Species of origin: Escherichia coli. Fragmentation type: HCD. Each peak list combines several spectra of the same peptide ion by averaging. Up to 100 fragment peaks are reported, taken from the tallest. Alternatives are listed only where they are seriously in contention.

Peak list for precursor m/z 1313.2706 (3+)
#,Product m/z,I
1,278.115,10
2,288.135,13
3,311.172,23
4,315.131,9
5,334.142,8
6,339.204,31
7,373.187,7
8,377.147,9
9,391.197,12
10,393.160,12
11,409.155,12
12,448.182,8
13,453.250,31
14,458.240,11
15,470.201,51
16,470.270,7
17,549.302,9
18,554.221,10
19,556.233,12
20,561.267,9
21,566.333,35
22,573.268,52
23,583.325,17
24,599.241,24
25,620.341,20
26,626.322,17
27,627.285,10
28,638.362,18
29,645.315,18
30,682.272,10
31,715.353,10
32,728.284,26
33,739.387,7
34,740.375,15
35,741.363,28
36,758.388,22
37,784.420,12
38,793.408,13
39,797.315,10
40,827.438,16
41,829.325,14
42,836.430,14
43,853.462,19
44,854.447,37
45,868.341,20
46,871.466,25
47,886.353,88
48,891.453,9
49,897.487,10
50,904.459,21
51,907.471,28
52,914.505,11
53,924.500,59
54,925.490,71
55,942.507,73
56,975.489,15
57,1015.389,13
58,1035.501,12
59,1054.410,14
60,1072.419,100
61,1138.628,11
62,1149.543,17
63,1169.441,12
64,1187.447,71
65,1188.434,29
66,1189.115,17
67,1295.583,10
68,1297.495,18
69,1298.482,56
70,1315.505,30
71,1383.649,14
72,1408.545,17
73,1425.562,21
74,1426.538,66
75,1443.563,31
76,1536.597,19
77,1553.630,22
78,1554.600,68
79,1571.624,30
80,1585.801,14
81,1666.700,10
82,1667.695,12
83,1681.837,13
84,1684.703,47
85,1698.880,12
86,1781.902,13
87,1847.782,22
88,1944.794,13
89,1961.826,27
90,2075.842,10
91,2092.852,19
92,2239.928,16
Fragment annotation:
* 470.20 = y4
* 599.24 = y5
* 728.28 = y6
* 829.33 = y7
* 886.35 = y8
* 1015.39 = y9
* 1072.42 = y10
* 1187.45 = y11
* 1315.51 = y12
* 1443.56 = y13
* 1571.62 = y14
* 1684.70 = y15
* 1847.78 = y16
* 1961.83 = y17
* 2092.85 = y18
* 2239.93 = y19
* 758.39 = b7
* 871.47 = b8
* 942.51 = b9
* 1138.63 = b11
* 1585.80 = b15
* 1698.88 = b16
* 315.13 = y3-H2O
* 868.34 = y8-H2O
* 1054.41 = y10-H2O
* 1169.44 = y11-H2O
* 1297.50 = y12-H2O
* 1298.48 = y12-NH3
* 1425.56 = y13-H2O
* 1426.54 = y13-NH3
* 1554.60 = y14-NH3
* 1666.70 = y15-H2O
* 1667.70 = y15-NH3
* 1944.79 = y17-NH3
* 2075.84 = y18-NH3
* 288.14 = b3-H2O
* 626.32 = b6-H2O
* 740.38 = b7-H2O
* 741.36 = b7-NH3
* 853.46 = b8-H2O
* 854.45 = b8-NH3
* 924.50 = b9-H2O
* 925.49 = b9-NH3
* 914.51 = a9
* 278.12 = int NY
* 311.17 = int PVN
* 334.14 = int FDA
* 339.20 = int PQL
* 373.19 = int FPQ
* 377.15 = int NFD
* 391.20 = int NYL
* 393.16 = int FMN
* 409.16 = int MNY
* 448.18 = int NFDA
* 453.25 = int PQLN
* 458.24 = int PVNF
* 566.33 = int PQLNL
* 573.27 = int PVNFD
* 1188.43 = y11 iso1
Putative peptide: GTFPQLNLAPVNFDALFMNYLQQQDGEGTEEHQDA
Match probability: 99%
Next best: none found
Modified residues: none
Elemental formula: C173H253N45O59S
Explained intensity: 78%
Order not shown by the fragments: G1-N7, P10-V11, N12-A15, H32-A35